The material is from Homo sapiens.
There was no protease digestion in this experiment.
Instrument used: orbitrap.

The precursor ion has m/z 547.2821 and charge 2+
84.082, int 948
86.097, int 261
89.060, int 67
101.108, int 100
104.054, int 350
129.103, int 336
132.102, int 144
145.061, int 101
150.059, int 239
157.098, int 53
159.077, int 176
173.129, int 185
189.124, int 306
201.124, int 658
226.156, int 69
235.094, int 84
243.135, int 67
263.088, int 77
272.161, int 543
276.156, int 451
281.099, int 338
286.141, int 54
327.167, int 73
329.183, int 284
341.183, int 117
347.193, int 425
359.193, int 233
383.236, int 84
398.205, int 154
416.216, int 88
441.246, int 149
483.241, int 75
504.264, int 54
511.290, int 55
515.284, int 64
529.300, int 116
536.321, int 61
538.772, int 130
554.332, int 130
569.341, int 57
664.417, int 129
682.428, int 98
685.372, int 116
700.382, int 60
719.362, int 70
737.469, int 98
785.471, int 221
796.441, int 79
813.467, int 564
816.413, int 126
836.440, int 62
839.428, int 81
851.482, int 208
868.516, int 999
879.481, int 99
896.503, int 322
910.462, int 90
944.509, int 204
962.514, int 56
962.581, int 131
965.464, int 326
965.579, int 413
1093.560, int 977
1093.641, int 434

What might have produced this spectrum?
KPNTKIMMM
Conf.: 99%

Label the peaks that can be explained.
imm K-17 84.08, imm L/I 86.10, a1 101.11, imm M 104.05, y1 150.06, b2 226.16, y2-18 263.09, y2 281.10, y5^2+ 327.17, b4 441.25, y8^2+ 483.24, p-17^2+ 538.77, int(PNTKI) 554.33, b5 569.34, b6-18 664.42, b6 682.43, int(PNTKIM) 685.37, a7 785.47, b7-17 796.44, b7 813.47, b8 944.51, y8 965.46, p 1093.56

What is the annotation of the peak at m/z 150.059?
The peak at m/z 150.059 is the ion y1, which here means the last residue (M), charge 1+.

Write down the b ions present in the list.
b2, b4, b5, b6, b7 and b8.

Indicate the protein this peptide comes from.
Ubiquitin-like domain-containing CTD phosphatase 1 (UBLCP1, Q8WVY7), residues 67 to 75.

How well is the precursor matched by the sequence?
A theoretical m/z of 547.2820 puts the error at +0.2 ppm.